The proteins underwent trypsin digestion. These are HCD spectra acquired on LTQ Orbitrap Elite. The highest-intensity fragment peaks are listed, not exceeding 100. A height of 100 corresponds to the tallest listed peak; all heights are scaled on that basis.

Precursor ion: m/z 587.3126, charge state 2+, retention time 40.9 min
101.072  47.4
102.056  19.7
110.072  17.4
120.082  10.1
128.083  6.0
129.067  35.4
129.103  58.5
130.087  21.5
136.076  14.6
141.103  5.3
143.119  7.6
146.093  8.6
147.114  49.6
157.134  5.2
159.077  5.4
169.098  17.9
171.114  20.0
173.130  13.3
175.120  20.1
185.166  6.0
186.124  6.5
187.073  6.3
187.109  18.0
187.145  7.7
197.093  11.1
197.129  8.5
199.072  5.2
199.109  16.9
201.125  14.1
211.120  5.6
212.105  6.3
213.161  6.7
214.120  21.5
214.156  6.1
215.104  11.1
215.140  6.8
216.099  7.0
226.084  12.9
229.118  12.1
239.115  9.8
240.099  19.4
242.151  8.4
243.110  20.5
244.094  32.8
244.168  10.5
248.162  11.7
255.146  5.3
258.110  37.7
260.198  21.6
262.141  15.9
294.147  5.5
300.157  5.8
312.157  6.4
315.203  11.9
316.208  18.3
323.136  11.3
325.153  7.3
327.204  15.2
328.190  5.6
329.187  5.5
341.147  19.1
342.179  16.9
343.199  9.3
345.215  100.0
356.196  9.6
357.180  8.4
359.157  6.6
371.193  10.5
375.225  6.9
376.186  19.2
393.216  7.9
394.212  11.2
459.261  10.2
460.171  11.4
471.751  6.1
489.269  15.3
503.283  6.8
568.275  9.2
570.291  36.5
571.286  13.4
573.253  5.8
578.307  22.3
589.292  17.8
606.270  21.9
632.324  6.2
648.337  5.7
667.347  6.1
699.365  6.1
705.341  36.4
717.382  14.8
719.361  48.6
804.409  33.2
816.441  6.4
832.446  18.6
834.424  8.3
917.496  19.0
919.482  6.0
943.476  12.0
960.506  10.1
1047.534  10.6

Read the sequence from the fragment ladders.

The neutral mass is 1172.611 Da for the 2+ precursor at m/z 587.3126.

y ions in order from the C-terminus, measured from water plus a proton (19.018):
y1 147.114: +128.096 = K
y2 260.198: +113.084 = L/I
y3 375.225: +115.027 = D
y4 503.283: +128.058 = Q
y5 632.324: +129.041 = E
y6 719.361: +87.037 = S
y7 832.446: +113.085 = L/I
y8 960.506: +128.060 = Q
MH+ - last y ion: 213.11 = a gap that could be G + R, or N + V

With a proton (1.007) as the starting point, the b ladder from the N-terminus reads:
b2 214.120: +213.113 = a gap that could be G + R, or N + V
b3 342.179: +128.059 = Q

Combined: {213.113}QLSEQDLK. These steps give only the mass of each gap. Any L could be I.

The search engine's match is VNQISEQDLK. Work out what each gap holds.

213.113 = VN (calculated 213.111)
Calculated mass 1172.604 Da; observed 1172.611 Da.

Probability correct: 99%
What each peak is: y1-18 = 129.10 | y1 = 147.11 | y6 = 719.36 | imm Q = 101.07 | p-18^2+ = 578.31 | y2 = 260.20 | y1-17 = 130.09 | b2 = 214.12 | imm E = 102.06 | y7 = 832.45 | b3 = 342.18 | y8-17 = 943.48 | b2-17 = 197.09 | y8 = 960.51 | b3-17 = 325.15 | y3 = 375.23 | y4 = 503.28 | a2 = 186.12 | y5 = 632.32 | y8-18^2+ = 471.75